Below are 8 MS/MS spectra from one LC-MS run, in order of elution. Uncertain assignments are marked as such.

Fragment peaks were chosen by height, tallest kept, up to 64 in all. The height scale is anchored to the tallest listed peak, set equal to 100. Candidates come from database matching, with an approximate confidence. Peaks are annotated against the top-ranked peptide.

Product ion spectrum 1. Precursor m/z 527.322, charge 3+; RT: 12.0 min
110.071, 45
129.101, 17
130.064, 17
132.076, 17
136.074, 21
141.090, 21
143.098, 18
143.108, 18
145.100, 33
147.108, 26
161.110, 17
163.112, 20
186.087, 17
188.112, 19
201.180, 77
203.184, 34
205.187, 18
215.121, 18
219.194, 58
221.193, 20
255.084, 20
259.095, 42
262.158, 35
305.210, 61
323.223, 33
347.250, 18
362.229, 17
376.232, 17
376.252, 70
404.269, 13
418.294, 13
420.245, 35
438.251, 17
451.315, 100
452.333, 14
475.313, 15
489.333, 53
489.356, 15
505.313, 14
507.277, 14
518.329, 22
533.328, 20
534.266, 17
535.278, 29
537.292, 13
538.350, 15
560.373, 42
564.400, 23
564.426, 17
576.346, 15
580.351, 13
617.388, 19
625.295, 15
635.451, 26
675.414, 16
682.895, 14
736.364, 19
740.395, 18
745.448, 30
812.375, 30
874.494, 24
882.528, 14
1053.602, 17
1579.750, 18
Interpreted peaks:
y1 +K[iTRAQ8plex]: 451.315
y2 +L: 564.400
y3 +A: 635.451
b1 +[iTRAQ8plex]-A: 376.252
b2 +I: 489.333
b3 +A: 560.373
b4 +G: 617.388
b5 +Q: 745.448
b6 +E: 874.494
intact tag: 305.210
Best candidate: [iTRAQ8plex]-AIAGQEAALK[iTRAQ8plex] (prob. 0.99)
Mods: an iTRAQ 8-plex tag on the N-terminus and an iTRAQ 8-plex tag on K10 | Calculated monoisotopic mass: 1578.9555 Da

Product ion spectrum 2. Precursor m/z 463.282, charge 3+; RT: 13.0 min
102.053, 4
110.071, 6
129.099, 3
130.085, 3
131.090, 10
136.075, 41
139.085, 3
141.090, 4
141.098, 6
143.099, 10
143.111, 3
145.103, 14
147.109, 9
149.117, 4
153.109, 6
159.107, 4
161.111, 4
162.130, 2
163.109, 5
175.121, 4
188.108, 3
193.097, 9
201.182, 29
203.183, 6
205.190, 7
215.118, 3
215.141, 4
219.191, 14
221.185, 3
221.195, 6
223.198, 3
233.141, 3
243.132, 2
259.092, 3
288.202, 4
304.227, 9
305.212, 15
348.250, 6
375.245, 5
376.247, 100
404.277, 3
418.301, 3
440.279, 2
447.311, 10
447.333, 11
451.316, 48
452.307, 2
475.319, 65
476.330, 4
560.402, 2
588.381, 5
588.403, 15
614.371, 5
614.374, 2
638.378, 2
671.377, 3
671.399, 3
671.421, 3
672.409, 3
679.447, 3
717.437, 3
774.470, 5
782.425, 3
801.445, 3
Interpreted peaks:
y1 +K[iTRAQ8plex]: 451.316
y2 +Y: 614.374
y3 +G: 671.399
b1 +[iTRAQ8plex]-A: 376.247
b2 +V: 475.319
b3 +I: 588.403
b4 +E: 717.437
b5 +G: 774.470
y4-18: 782.425
a1: 348.250
a3: 560.402
internal IE: 243.132
immonium E: 102.053
immonium Y: 136.075
intact tag: 305.212
Best candidate: [iTRAQ8plex]-AVIEGYK[iTRAQ8plex] (prob. 0.85)
Mods: an iTRAQ 8-plex tag on the N-terminus and an iTRAQ 8-plex tag on K7 | Calculated monoisotopic mass: 1386.8332 Da

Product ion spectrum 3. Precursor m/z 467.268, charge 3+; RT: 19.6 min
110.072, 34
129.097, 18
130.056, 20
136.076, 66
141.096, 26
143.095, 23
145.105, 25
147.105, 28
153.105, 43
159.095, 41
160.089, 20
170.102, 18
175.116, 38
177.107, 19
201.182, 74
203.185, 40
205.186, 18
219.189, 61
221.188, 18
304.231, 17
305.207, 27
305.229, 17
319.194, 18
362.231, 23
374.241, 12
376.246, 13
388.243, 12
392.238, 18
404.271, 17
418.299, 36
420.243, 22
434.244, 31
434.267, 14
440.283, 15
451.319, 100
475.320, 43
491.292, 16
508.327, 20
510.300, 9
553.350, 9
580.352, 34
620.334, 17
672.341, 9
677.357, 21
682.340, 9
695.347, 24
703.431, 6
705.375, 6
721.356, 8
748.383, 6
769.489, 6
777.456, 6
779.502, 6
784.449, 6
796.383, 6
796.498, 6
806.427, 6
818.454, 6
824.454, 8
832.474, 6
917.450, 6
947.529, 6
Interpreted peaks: no assignments
Best candidate: not identified

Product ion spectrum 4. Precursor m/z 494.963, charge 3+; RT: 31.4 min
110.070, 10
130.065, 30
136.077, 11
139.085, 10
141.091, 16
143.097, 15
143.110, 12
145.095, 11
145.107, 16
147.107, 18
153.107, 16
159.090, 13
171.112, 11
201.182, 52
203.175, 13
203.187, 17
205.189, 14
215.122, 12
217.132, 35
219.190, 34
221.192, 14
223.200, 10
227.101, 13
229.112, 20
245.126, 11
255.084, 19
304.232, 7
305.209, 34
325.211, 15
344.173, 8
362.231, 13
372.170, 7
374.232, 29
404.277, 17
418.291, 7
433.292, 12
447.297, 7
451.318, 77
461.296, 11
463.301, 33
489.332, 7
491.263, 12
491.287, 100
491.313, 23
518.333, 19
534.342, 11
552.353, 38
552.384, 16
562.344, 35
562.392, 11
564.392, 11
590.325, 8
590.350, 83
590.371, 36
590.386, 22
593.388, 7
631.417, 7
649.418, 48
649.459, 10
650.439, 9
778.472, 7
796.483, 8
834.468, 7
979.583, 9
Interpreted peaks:
y1 +K[iTRAQ8plex]: 451.318
y2 +T: 552.353
y3 +P: 649.418
y3(2+): 325.211
y4 +F: 796.483
b1 +[iTRAQ8plex]-W: 491.287
b2 +V: 590.350
b4 +PF: 834.468
y2-18: 534.342
y3-18: 631.417
y4-18: 778.472
a1: 463.301
immonium W: 159.090
intact tag: 305.209
Best candidate: [iTRAQ8plex]-WVPFPTK[iTRAQ8plex] (prob. 0.60)

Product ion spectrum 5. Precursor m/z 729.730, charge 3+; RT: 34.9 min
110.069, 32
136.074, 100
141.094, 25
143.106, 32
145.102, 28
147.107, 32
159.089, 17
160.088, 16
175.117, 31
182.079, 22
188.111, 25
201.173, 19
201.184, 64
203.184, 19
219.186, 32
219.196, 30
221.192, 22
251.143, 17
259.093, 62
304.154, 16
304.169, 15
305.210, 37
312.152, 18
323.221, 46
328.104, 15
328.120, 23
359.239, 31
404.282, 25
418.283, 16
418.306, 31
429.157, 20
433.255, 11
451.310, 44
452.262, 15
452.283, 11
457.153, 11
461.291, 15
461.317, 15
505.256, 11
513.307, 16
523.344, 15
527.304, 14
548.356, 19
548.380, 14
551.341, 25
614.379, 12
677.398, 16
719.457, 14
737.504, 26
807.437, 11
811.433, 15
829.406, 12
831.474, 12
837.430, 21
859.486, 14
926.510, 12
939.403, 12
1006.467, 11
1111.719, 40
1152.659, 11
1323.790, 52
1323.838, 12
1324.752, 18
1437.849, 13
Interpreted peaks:
y1 +Y: 182.079
b1 +[iTRAQ8plex]-K[iTRAQ8plex]: 737.504
b4 +FLN: 1111.719
b6 +PD: 1323.790
immonium Y: 136.074
intact tag: 305.210
Best candidate: [iTRAQ8plex]-K[iTRAQ8plex]FLNPDIPDDEIY (prob. 0.30)

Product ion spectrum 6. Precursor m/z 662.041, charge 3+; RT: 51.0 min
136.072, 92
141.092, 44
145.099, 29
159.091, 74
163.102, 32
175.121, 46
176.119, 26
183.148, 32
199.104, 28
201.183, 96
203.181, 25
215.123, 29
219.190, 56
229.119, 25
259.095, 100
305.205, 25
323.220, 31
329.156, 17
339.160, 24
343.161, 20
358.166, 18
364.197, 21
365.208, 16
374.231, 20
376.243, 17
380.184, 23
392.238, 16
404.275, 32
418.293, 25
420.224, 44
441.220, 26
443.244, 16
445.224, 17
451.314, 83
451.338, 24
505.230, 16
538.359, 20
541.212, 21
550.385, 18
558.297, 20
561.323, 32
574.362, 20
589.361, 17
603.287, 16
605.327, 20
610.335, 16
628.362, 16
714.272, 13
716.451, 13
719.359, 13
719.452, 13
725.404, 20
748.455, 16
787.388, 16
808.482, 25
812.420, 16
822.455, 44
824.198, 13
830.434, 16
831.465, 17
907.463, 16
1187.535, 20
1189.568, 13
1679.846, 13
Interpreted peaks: no assignments
Best candidate: no confident match

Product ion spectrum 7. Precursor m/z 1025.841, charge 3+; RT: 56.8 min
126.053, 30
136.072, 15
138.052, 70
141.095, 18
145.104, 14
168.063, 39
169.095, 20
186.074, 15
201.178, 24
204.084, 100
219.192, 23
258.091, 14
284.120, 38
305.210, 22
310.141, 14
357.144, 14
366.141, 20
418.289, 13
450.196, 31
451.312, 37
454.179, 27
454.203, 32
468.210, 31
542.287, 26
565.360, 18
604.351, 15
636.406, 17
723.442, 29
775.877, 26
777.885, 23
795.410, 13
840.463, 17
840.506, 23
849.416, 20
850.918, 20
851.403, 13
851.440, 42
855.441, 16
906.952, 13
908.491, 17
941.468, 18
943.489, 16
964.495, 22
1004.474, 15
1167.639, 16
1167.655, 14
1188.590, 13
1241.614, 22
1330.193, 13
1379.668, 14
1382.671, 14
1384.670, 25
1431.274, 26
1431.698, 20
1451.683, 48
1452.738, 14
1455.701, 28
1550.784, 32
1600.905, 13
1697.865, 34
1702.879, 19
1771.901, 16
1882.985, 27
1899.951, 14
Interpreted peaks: no assignments
Best candidate: no reliable match

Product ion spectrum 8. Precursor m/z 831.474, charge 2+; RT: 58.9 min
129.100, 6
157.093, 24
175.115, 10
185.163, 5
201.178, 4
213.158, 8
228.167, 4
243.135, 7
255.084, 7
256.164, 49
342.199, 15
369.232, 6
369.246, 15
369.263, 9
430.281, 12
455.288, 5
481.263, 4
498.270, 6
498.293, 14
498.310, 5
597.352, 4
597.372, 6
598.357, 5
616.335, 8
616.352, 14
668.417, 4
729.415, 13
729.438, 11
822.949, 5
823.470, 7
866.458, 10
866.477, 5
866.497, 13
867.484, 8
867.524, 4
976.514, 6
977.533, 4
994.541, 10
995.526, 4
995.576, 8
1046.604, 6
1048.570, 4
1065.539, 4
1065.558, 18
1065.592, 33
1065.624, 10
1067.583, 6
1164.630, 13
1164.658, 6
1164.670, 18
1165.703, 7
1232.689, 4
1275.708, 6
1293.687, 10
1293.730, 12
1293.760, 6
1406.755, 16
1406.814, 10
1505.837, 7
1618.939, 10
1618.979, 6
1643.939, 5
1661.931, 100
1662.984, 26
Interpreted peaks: no assignments
Best candidate: no reliable match

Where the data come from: Sample species: Arachis hypogaea. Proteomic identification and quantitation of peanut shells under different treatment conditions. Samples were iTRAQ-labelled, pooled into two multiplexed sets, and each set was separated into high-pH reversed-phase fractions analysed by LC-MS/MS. The digesting enzyme was trypsin. These spectra were measured on TripleTOF 5600.